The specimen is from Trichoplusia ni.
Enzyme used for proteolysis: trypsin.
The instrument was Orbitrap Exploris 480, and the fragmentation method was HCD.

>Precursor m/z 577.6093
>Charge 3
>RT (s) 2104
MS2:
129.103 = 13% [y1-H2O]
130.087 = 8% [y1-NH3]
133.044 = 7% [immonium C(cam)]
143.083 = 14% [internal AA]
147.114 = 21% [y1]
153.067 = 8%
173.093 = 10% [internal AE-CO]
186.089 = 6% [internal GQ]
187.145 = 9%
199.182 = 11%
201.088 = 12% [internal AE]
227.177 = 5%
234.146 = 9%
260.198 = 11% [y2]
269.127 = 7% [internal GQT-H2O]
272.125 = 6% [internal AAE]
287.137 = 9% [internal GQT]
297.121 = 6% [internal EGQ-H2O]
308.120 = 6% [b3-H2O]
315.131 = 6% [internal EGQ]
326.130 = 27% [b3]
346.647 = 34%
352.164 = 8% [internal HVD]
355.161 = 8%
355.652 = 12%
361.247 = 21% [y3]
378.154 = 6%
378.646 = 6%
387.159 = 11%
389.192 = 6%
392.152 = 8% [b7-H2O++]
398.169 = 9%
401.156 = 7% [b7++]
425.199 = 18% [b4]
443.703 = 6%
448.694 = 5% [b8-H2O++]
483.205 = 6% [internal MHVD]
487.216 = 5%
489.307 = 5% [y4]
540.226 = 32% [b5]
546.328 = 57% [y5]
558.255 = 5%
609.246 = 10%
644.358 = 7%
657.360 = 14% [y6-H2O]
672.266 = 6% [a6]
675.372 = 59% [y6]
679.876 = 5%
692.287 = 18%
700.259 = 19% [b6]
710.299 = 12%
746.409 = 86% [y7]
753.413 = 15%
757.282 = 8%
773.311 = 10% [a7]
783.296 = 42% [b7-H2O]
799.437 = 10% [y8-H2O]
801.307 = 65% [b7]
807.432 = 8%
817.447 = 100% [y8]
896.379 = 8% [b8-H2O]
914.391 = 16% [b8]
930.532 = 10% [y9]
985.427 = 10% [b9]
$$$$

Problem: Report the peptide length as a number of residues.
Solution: Length: 16 residues.

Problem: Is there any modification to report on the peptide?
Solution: Yes. Modification entry: carbamidomethylation on C6.

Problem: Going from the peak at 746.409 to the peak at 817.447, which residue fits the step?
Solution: Peak-to-peak difference 71.038; matches alanine (A), residue mass 71.037.

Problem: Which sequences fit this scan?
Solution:
#1 GMHVDC[+57.0215]TLAAEGQTLK [high]

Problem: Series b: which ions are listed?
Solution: b3, b4, b5, b6, b7, b8 and b9.